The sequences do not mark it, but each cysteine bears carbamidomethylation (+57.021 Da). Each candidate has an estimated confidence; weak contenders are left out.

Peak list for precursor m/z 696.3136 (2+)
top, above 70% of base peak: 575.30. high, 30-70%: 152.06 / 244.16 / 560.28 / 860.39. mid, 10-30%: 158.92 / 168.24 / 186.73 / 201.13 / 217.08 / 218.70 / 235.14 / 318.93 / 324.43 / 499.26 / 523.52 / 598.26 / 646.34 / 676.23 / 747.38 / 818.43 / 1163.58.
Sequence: SEANGDATAPTTEK
Match confidence: 90%
Also possible: none found
Modified residues: none | Chemical formula: C55H90N16O26 | Precursor mass error: -6.2 ppm | Bonds covered: 5 of 13 | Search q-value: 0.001 | Protein: Putative H/ACA ribonucleoprotein complex subunit 2-like protein (Y48A6B.3, Q9XXD4) | Species: Caenorhabditis elegans | Neutral mass: 1390.613 Da
Interpreted peaks: 575.30 = y5 | 646.34 = y6 | 747.38 = y7 | 818.43 = y8 | 217.08 = b2

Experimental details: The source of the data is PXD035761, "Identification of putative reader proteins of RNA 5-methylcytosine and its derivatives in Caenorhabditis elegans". Source organism: Caenorhabditis elegans. The sample: material: whole worm lysate, RNA bait pulldown; time: gravid adult; medium: NGM plates with E. coli HB101. Cleaved with trypsin. Instrument for these spectra: Q Exactive. Processing: isotope clusters collapsed and converted to charge 1; other peaks left as measured.